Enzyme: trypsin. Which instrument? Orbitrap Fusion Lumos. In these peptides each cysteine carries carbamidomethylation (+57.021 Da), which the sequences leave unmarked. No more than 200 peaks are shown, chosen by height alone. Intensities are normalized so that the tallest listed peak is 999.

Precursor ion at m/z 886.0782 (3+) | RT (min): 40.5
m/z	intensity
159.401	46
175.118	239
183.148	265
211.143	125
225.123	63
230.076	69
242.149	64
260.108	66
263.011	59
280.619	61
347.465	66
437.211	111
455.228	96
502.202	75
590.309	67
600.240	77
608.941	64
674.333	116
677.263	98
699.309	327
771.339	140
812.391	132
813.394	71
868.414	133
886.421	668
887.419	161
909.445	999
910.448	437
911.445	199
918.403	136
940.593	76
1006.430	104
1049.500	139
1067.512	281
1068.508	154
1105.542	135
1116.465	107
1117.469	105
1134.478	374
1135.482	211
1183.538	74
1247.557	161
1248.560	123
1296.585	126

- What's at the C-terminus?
  That is arginine (R).

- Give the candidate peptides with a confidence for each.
  LQDYNHFSEIINDGTPIVM[+31.9898]FDR
Chance of being right: 90%

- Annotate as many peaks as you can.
  175.118 y1, 437.211 y3, 600.240 y4, 699.309 y5, 812.391 y6, 909.445 y7, 455.228 y7++, 1067.512 y9, 1296.585 y11, 242.149 b2, 771.339 b6, 918.403 b7, 1134.478 b9, 1247.557 b10, 1049.500 y9-H2O, 225.123 b2-NH3, 1116.465 b9-H2O, 183.148 internal PI-CO, 211.143 internal PI, 230.076 internal ND, 813.394 y6 M+1, 910.448 y7 M+1, 911.445 y7 M+2, 1068.508 y9 M+1, 1117.469 b9-H2O M+1, 1135.482 b9 M+1, 1248.560 b10 M+1

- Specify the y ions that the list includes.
  y1, y3, y4, y5, y6, y7, y9 and y11.